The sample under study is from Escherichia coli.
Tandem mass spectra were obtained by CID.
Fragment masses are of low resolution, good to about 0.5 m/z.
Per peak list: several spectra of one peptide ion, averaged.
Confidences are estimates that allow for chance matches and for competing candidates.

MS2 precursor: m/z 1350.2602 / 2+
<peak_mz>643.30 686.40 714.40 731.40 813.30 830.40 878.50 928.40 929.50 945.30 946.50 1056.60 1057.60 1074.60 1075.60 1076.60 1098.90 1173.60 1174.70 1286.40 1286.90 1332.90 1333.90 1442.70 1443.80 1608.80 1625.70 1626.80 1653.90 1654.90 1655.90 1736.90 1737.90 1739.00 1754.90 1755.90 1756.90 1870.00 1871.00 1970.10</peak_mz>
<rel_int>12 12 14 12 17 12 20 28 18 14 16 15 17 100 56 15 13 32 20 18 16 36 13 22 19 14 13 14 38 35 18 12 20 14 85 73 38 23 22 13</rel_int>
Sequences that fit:
* YINIGVAVDTPNGLVVPVFKDVNKK [probable]
Modified residues: none | Formula: C125H203N31O35 | Theoretical neutral mass: 2698.5058 Da | Protein: Dihydrolipoyllysine-residue acetyltransferase component of pyruvate dehydrogenase complex (aceF, P06959) | Taxon: Escherichia coli
Assignments:
* 643.30 = b6-NH3
* 714.40 = y6-NH3 or b7-NH3
* 731.40 = y6 or b7
* 813.30 = b8-NH3
* 830.40 = b8
* 878.50 = y7
* 928.40 = b9-NH3
* 929.50 = b9-NH3+i
* 945.30 = b9
* 1056.60 = y9-H2O
* 1057.60 = y9-NH3
* 1074.60 = y9
* 1075.60 = y9+i
* 1098.90 = y21²⁺
* 1173.60 = y10
* 1174.70 = y10+i
* 1442.70 = y13
* 1443.80 = y13+i
* 1608.80 = b16-NH3
* 1625.70 = b16
* 1626.80 = b16+i
* 1653.90 = y15
* 1654.90 = y15+i
* 1736.90 = y16-H2O
* 1737.90 = y16-NH3
* 1739.00 = y16-NH3+i
* 1754.90 = y16
* 1755.90 = y16+i
* 1870.00 = y17
* 1871.00 = y17+i